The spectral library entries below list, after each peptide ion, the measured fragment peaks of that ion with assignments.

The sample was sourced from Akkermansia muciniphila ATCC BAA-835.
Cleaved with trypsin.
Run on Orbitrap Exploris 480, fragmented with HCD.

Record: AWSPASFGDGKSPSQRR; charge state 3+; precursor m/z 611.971
1) 110.071 <6>
2) 129.102 <13>
3) 130.065 <12>
4) 132.081 <9>
5) 136.075 <6>
6) 175.119 <24> (y1)
7) 184.108 <5>
8) 187.088 <19>
9) 195.076 <8>
10) 212.103 <14>
11) 228.098 <6>
12) 230.129 <16> (a2)
13) 238.117 <6>
14) 254.150 <6>
15) 258.123 <26> (b2)
16) 274.187 <14>
17) 292.092 <9>
18) 293.073 <7>
19) 309.119 <6>
20) 310.101 <8>
21) 326.183 <6>
22) 327.131 <5>
23) 341.145 <6>
24) 343.208 <37>
25) 345.156 <6> (b3)
26) 367.235 <11>
27) 368.229 <15>
28) 438.159 <5>
29) 456.174 <11>
30) 458.260 <27> (y8++)
31) 497.255 <28> (y14+++)
32) 520.264 <9>
33) 526.267 <8> (y15+++)
34) 536.167 <6>
35) 544.282 <11> (y10++)
36) 553.191 <11>
37) 553.345 <100>
38) 554.794 <20>
39) 555.348 <6>
40) 570.215 <8>
41) 594.299 <9>
42) 594.791 <14>
43) 602.813 <9>
44) 603.303 <10>
45) 617.819 <11> (y11++)
46) 652.267 <6>
47) 652.415 <24>
48) 661.334 <34> (y12++)
49) 669.282 <8>
50) 696.852 <30> (y13++)
51) 720.867 <6>
52) 736.374 <8> (y14-H2O++)
53) 736.870 <10> (y14-NH3++)
54) 745.379 <89> (y14++)
55) 767.442 <21>
56) 768.445 <24>
57) 779.886 <29> (y15-H2O++)
58) 780.383 <35> (y15-NH3++)
59) 788.895 <97> (y15++)
60) 895.498 <21>
61) 896.502 <29>
62) 915.513 <8> (y8)
63) 1010.527 <11>
64) 1011.529 <18>
Confidence in the match: 0.99

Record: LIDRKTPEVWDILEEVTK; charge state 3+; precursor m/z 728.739
1) 102.055 <17> (immonium E)
2) 110.071 <21>
3) 120.081 <55>
4) 129.102 <75> (y1-H2O)
5) 136.075 <15>
6) 147.113 <25> (y1)
7) 157.133 <15>
8) 159.092 <38> (immonium W)
9) 171.112 <18> (internal TP-CO)
10) 175.119 <26>
11) 199.108 <28> (internal TP)
12) 199.180 <31> (a2)
13) 201.124 <20> (internal VT)
14) 205.097 <15>
15) 215.139 <19>
16) 227.103 <31> (internal PE)
17) 227.176 <15> (b2)
18) 248.160 <29> (y2)
19) 259.092 <14> (internal EE)
20) 302.112 <13> (internal WD)
21) 326.171 <26> (internal PEV)
22) 328.150 <38> (internal TPE)
23) 399.223 <14>
24) 423.235 <18>
25) 427.219 <36> (internal TPEV)
26) 476.272 <20> (y4)
27) 477.275 <33> (b8++)
28) 508.231 <18>
29) 512.812 <48>
30) 517.802 <18> (b9-H2O++)
31) 526.809 <49> (b9++)
32) 605.316 <35> (y5)
33) 605.851 <41>
34) 610.009 <16>
35) 619.845 <18> (b10++)
36) 627.274 <21> (internal PEVWD)
37) 638.295 <17>
38) 677.362 <74> (b11++)
39) 700.382 <15> (y6-H2O)
40) 702.897 <29>
41) 718.399 <64> (y6)
42) 719.887 <22>
43) 720.396 <35>
44) 722.737 <17> (precursor-H2O+++)
45) 723.057 <66> (precursor-NH3+++)
46) 733.900 <24> (b12++)
47) 751.381 <14>
48) 771.432 <18>
49) 799.939 <47>
50) 826.443 <17>
51) 831.483 <50> (y7)
52) 852.431 <43>
53) 863.982 <25>
54) 914.505 <37>
55) 919.491 <19> (b15++)
56) 946.510 <100> (y8)
57) 951.498 <26>
58) 953.544 <31> (b8)
59) 979.500 <18>
60) 1052.586 <48>
61) 1096.085 <13>
62) 1132.589 <78> (y9)
63) 1139.577 <51>
64) 1142.589 <19>
Confidence in the match: 0.99

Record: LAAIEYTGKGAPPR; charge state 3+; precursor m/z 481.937
1) 102.055 <13> (immonium E)
2) 110.071 <24>
3) 120.081 <14>
4) 129.102 <64>
5) 130.086 <10>
6) 136.076 <12> (immonium Y)
7) 147.113 <15>
8) 157.133 <100> (a2)
9) 175.119 <15> (y1)
10) 177.102 <32>
11) 185.128 <78> (b2)
12) 186.123 <9> (internal GK)
13) 197.128 <25>
14) 205.097 <19>
15) 215.139 <37> (internal IE-CO)
16) 243.134 <26> (internal IE)
17) 256.165 <21> (b3)
18) 265.119 <8> (internal YT)
19) 314.171 <14> (internal AIE)
20) 334.140 <11>
21) 352.199 <8> (y3-NH3)
22) 369.225 <36> (y3)
23) 370.724 <16>
24) 378.210 <19>
25) 379.729 <10>
26) 392.227 <15> (y8++)
27) 402.245 <11>
28) 430.765 <11>
29) 432.743 <26>
30) 433.280 <9>
31) 440.263 <12> (y4)
32) 446.741 <56>
33) 453.264 <9>
34) 460.264 <7>
35) 468.262 <25>
36) 472.283 <8>
37) 473.265 <11>
38) 473.758 <42> (y9++)
39) 497.283 <59> (y5)
40) 527.796 <8>
41) 529.276 <26> (y10-H2O++)
42) 530.342 <28>
43) 536.803 <34>
44) 538.279 <54> (y10++)
45) 545.809 <35>
46) 593.348 <11>
47) 594.823 <38> (y11++)
48) 602.350 <49>
49) 621.333 <7> (y12-H2O++)
50) 625.378 <13> (y6)
51) 627.309 <10>
52) 629.411 <28>
53) 630.336 <75> (y12++)
54) 660.443 <7>
55) 665.858 <50> (y13++)
56) 682.399 <54> (y7)
57) 758.451 <27>
58) 783.447 <55> (y8)
59) 789.487 <9>
60) 860.522 <10>
61) 946.510 <43> (y9)
62) 961.569 <14>
63) 1057.552 <7>
64) 1075.553 <46> (y10)
Confidence in the match: 0.99

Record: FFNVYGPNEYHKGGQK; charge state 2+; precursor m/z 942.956
1) 120.081 <25> (immonium F)
2) 129.102 <5> (y1-H2O)
3) 136.075 <4> (immonium Y)
4) 186.123 <19> (internal KG)
5) 214.118 <11> (internal NV)
6) 262.118 <9> (internal FN)
7) 266.161 <4> (internal HK)
8) 267.149 <28> (a2)
9) 295.144 <32> (b2)
10) 332.195 <4> (y3)
11) 361.187 <11> (internal FNV)
12) 377.182 <5> (internal NVY)
13) 389.216 <22> (y4)
14) 409.187 <100> (b3)
15) 463.233 <7>
16) 480.260 <31> (a4)
17) 508.255 <32> (b4)
18) 517.308 <19> (y5)
19) 524.247 <4> (internal FNVY)
20) 527.226 <4>
21) 572.249 <4>
22) 579.289 <5> (y10++)
23) 607.797 <14> (y11++)
24) 626.296 <9>
25) 643.323 <6> (a5)
26) 654.375 <19>
27) 671.319 <7> (b5)
28) 683.319 <4>
29) 689.331 <19> (y12++)
30) 698.289 <5>
31) 728.338 <4> (b6)
32) 738.864 <8> (y13++)
33) 739.365 <9> (y13++ 13C)
34) 787.867 <4>
35) 795.887 <14> (y14++)
36) 796.387 <16> (y14++ 13C)
37) 817.430 <14> (y7)
38) 826.384 <11>
39) 861.358 <5>
40) 869.423 <4> (y15++)
41) 869.920 <8> (y15++ 13C)
42) 870.408 <5>
43) 875.408 <5>
44) 925.442 <4>
45) 933.954 <5> (precursor-H2O++)
46) 934.445 <16> (precursor-NH3++)
47) 946.472 <6> (y8)
48) 989.448 <8>
49) 1068.481 <7> (b9)
50) 1086.496 <5>
51) 1140.546 <4> (y10-NH3)
52) 1157.569 <43> (y10)
53) 1196.584 <7> (y11-H2O)
54) 1197.572 <9> (y11-NH3)
55) 1214.590 <95> (y11)
56) 1231.539 <5> (b10)
57) 1359.643 <4> (y12-H2O)
58) 1360.627 <7> (y12-NH3)
59) 1377.655 <68> (y12)
60) 1476.721 <7> (y13)
61) 1477.723 <8> (y13 13C)
62) 1496.683 <4> (b12)
63) 1497.685 <5> (b12 13C)
64) 1590.758 <5> (y14)
Confidence in the match: 0.99